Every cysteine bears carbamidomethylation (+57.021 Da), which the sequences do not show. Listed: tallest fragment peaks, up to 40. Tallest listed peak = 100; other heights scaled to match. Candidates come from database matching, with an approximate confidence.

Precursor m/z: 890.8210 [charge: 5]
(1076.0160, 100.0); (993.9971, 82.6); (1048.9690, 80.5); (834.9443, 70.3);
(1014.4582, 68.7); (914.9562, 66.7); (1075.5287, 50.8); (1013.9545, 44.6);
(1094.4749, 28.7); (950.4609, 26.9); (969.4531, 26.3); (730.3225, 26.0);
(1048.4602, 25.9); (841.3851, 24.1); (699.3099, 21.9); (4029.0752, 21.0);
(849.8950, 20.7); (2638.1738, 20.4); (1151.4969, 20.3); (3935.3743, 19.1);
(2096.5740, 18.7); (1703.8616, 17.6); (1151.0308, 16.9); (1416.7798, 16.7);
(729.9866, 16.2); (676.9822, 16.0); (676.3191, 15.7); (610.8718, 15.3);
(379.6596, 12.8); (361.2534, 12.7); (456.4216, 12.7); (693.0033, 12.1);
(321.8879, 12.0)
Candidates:
#1 LTGLGHRSDHYNCVSSGGQCLYSACPIFTKIQGTCYRGK selected as M+1 | 50%
#2 none of these | 50%
Ions assigned: 994.00 y17^2 | 834.94 y14^2 | 1014.46 b19^2+i | 914.96 y15^2 | 1075.53 y18^2 | 1013.95 b19^2 | 950.46 y16^2 | 969.45 y8 | 841.39 y7 | 676.32 b12^2

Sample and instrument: The sample was taken from Homo sapiens. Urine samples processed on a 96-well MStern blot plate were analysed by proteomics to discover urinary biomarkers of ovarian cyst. Sample details: material: urine; method: MStern blot, Q Exactive, 75 min gradient, DDA. MS2 fragmentation method: HCD.